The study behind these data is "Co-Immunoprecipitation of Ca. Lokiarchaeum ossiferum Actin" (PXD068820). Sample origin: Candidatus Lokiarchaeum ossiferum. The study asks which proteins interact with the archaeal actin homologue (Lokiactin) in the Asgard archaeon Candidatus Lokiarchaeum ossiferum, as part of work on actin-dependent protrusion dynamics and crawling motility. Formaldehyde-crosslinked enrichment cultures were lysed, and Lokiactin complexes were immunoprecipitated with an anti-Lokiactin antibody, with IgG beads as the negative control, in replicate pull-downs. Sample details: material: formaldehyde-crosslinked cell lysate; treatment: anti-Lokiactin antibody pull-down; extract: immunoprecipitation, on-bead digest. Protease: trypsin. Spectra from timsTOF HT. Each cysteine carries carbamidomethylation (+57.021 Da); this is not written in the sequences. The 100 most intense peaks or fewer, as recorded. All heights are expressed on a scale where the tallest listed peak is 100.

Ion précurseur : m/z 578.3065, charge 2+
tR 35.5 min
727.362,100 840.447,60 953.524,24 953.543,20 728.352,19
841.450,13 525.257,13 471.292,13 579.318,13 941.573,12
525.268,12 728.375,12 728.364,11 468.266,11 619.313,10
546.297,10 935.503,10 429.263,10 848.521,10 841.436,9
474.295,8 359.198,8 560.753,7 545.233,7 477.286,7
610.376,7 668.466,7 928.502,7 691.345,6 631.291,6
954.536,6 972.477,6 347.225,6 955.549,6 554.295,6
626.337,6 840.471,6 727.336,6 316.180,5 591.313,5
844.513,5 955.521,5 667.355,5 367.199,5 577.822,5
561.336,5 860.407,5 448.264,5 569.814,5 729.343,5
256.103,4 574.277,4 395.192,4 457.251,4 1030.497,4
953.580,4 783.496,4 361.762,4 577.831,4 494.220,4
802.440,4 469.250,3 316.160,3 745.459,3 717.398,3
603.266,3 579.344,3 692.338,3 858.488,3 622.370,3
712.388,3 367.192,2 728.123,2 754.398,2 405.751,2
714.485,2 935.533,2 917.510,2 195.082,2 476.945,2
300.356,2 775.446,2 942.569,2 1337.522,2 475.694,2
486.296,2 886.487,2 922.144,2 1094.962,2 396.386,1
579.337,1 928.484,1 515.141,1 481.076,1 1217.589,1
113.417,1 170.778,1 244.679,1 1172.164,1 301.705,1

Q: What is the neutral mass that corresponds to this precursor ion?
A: 1154.598 Da = 2 × (m/z − 1.00728).

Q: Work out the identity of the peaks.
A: 367.199: y3 +YGK, 525.268: y5 +GT, 727.362: y7 +TT, 840.447: y8 +I, 953.524: y9 +L, 468.266: y9-H2O 2+, 728.364: y7 13C, 841.450: y8 13C

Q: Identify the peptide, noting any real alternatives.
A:
* AMLITTGTYGK (98%)

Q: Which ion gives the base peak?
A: Identity of m/z 727.362: y7 - the last 7 residues (TTGTYGK), charge 1+.